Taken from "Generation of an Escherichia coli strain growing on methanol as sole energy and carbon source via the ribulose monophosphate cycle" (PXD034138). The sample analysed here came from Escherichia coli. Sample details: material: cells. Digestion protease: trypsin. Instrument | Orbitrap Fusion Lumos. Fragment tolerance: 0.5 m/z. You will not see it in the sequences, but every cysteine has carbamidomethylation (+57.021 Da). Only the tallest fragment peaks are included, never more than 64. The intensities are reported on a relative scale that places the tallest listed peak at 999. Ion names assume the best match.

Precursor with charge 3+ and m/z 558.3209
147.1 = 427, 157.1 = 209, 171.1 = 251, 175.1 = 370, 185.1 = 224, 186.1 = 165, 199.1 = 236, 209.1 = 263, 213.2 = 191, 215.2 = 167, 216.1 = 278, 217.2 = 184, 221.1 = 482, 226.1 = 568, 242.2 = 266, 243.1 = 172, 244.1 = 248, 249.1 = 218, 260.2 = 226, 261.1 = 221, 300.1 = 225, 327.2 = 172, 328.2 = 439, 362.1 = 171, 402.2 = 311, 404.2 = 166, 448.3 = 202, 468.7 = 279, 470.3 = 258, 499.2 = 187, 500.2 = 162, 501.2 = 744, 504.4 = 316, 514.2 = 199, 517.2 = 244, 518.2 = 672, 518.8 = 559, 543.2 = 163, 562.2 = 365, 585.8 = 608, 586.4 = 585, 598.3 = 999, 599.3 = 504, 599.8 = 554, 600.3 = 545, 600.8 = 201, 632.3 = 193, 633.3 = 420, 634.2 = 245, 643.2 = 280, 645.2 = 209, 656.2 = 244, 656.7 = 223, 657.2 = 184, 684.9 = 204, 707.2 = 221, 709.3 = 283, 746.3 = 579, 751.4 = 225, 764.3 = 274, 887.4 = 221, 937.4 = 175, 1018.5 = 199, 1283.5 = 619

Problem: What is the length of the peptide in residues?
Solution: 14 amino acid residues.

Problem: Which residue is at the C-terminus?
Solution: Lysine, symbol K.

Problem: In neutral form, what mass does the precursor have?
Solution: A neutral mass of 1671.941 Da follows from (m/z − 1.00728) × 3.

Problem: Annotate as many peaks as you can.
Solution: [(147.1, "y1+"), (362.1, "y3+"), (709.3, "y6+"), (1018.5, "y9+"), (499.2, "b4+"), (328.2, "b5++"), (518.2, "b9++"), (599.8, "b10++"), (656.2, "b11++"), (707.2, "b12++"), (764.3, "b13++"), (244.1, "y2-NH3+"), (751.4, "b6-NH3+")]

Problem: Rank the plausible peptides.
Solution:
1. RVNERIPVAYLTNK (confidence 99%)

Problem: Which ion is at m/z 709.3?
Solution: m/z 709.3: y6+, the last 6 residues (AYLTNK), charge 1+.

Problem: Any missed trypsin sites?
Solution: Yes, 2: after R1 and R5.

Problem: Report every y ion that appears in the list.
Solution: y1, y3, y6 and y9.

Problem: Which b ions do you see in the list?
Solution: b4, b5, b9, b10, b11, b12 and b13.